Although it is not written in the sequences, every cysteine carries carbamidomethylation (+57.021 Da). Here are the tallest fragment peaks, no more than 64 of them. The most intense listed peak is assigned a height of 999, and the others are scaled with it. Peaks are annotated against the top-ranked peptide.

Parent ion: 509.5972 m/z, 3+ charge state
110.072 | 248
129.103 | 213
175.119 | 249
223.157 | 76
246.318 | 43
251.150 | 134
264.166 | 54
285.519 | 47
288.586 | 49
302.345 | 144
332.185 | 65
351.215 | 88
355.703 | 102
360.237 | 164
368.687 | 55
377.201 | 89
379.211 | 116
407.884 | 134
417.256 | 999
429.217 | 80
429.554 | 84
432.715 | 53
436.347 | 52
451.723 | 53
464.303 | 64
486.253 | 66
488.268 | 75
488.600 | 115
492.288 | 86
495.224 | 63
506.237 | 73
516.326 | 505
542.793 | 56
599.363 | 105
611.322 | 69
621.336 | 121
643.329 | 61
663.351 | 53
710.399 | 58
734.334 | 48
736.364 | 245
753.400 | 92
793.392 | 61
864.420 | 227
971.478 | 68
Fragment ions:
* 175.119 = y1 +R
* 360.237 = y3 +GK
* 417.256 = y4 +G
* 516.326 = y5 +V
* 663.351 = y6 +M[Oxidation]
* 332.185 = y6 2+
* 643.329 = y11 2+
* 429.217 = y11 3+
* 379.211 = b4
* 492.288 = b5 +L
* 621.336 = b6 +E
* 736.364 = b7 +D
* 368.687 = b7 2+
* 864.420 = b8 +Q
* 432.715 = b8 2+
* 506.237 = b9 2+ +M[Oxidation]
* 599.363 = y6-CH4SO
* 611.322 = y11-CH4SO 2+
* 351.215 = a4
* 464.303 = a5
* 488.268 = p-CH4SO 3+
* 223.157 = internal-IH-CO
* 251.150 = internal-IH
* 495.224 = internal-HLED
* 110.072 = imm H
* 429.554 = y11 3+ isotope
* 488.600 = p-CH4SO 3+ isotope
Top candidate: AGIHLEDQM[Oxidation]VGGKR - 0.99
Modified residues: oxidation on M9; Formula: C63H107N21O21S; Monoisotopic mass: 1525.7671 Da; Error: +1.7 ppm; Matched intensity: 75%; Cleavages seen: 10 of 13; Protein: Mitochondrial 2-methylisocitrate lyase ICL2 (ICL2, Q12031); Observed mass: 1525.770 Da; Specificity: one end was not made by the enzyme; Stretches of unproven order: A1-I3, G12-K13

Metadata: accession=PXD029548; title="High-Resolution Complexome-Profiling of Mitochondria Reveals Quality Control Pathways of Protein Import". The specimen is from Saccharomyces cerevisiae. Complexome profiling of yeast mitochondria: digitonin-solubilised mitochondrial protein assemblies were separated by blue native gel electrophoresis, the gel lane was cryo-sliced into 0.3 mm slices and each slice was analysed by quantitative LC-MS to build abundance-mass profiles for the mitochondrial proteome. The profiles were used to find assemblies and quality-control factors at the protein import gate. Conditions of this sample: material: isolated mitochondria; extract: digitonin-solubilised protein complexes, blue native gel slice; fraction: gel slice 113. Digestion: trypsin. Mass spectrometer: Orbitrap Exploris 480.